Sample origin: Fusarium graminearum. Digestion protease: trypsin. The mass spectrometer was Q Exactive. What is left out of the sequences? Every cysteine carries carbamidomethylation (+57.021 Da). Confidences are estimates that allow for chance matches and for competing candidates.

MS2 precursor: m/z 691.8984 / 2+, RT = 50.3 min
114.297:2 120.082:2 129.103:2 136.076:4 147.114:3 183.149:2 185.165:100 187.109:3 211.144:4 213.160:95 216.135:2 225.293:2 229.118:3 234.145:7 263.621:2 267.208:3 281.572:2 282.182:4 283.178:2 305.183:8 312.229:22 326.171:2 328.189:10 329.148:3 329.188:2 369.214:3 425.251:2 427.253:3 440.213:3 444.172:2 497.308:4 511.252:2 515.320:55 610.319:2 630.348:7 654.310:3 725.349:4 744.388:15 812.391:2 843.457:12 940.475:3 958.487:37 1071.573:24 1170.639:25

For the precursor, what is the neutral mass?
1381.782 Da, the result of (m/z minus 1.00728) times 2.

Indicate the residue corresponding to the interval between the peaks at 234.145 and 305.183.
The spacing comes out at 71.038. That corresponds to alanine (A), residue mass 71.037.

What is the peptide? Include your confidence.
VIVIDVNDPLASK
P(correct): 0.99
Also possible: none

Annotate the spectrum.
[(129.103, "y1-H2O"), (147.114, "y1"), (183.149, "int PL-CO"), (185.165, "a2"), (211.144, "int PL"), (213.160, "b2"), (216.135, "y2-H2O"), (229.118, "int ID"), (234.145, "y2"), (282.182, "int PLA"), (305.183, "y3"), (312.229, "b3"), (326.171, "int DPL"), (328.189, "int VID"), (329.148, "int DVN"), (369.214, "int PLAS"), (427.253, "int VIDV"), (440.213, "int NDPL"), (444.172, "int DVND"), (497.308, "y5-H2O"), (515.320, "y5"), (630.348, "y6"), (744.388, "y7"), (843.457, "y8"), (940.475, "y9-H2O"), (958.487, "y9"), (1071.573, "y10"), (1170.639, "y11")]